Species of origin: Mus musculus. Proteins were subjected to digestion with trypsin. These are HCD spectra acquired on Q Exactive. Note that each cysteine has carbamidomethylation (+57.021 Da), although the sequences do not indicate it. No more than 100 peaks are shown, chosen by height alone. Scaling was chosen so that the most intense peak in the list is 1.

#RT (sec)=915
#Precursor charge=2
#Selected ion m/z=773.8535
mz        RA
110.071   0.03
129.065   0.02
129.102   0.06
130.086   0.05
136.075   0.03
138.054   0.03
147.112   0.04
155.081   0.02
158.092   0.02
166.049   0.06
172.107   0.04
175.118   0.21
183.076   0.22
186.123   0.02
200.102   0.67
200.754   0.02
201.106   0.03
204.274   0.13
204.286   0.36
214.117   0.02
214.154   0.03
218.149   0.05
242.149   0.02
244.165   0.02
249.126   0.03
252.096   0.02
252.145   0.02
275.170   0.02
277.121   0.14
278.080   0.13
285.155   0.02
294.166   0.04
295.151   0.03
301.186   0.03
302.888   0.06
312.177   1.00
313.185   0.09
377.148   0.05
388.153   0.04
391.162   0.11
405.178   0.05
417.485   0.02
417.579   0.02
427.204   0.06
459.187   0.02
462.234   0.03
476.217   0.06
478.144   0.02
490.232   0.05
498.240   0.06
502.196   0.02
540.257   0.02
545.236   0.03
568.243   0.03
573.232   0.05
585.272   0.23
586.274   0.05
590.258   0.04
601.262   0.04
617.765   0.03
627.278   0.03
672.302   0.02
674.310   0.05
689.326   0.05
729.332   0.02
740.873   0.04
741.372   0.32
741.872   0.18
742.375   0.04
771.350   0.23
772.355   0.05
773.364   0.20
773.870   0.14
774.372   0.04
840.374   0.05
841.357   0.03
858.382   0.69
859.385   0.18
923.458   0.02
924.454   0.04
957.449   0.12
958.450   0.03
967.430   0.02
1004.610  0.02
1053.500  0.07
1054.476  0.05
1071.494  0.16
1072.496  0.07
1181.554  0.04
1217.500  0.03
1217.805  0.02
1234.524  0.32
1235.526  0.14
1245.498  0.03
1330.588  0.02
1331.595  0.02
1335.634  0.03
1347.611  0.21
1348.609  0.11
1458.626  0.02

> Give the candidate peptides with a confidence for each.
AQIM[+31.9898]NVSWSADHR
ID confidence: high
Other possibilities: none

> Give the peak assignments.
y1 +R 175.118 | y2 +H 312.177 | y3 +D 427.204 | y4 +A 498.240 | y5 +S 585.272 | y6 +W 771.350 | y7 +S 858.382 | y8 +V 957.449 | y9 +N 1071.494 | y10 +M[+31.9898] 1234.524 | y10²⁺ 617.765 | y11 +I 1347.611 | y11²⁺ 674.310 | b2 +AQ 200.102 | b3 +I 313.185 | b4 +M[+31.9898] 476.217 | b5 +N 590.258 | b6 +V 689.326 | y1-NH3 158.092 | y2-H2O 294.166 | y2-NH3 295.151 | y5-NH3 568.243 | y7-H2O 840.374 | y7-NH3 841.357 | y9-NH3 1054.476 | y10-NH3 1217.500 | y11-NH3 1330.588 | y12-NH3 1458.626 | y12-H2O²⁺ 729.332 | b2-NH3 183.076 | b4-NH3 459.187 | b5-NH3 573.232 | b6-NH3 672.302 | a2 172.107 | internal NV-CO 186.123 | internal NV 214.117 | internal QI-CO 214.154 | internal QI 242.149 | internal IM[+31.9898]-CO 249.126 | internal IM[+31.9898] 277.121 | internal M[+31.9898]N 278.080 | internal M[+31.9898]NV 377.148 | internal IM[+31.9898]N 391.162 | internal QIM[+31.9898] 405.178 | internal IM[+31.9898]NV 490.232 | imm(H) 110.071 | b2 13C 201.106 | y5 13C 586.274 | y6 13C 772.355 | y7 13C 859.385 | y8 13C 958.450 | y9 13C 1072.496 | y10 13C 1235.526 | y11-NH3 13C 1331.595 | y11 13C 1348.609

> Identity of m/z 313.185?
Identity of m/z 313.185: b3 - the first 3 residues (AQI), charge 1+.

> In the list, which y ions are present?
y1, y2, y3, y4, y5, y6, y7, y8, y9, y10 and y11.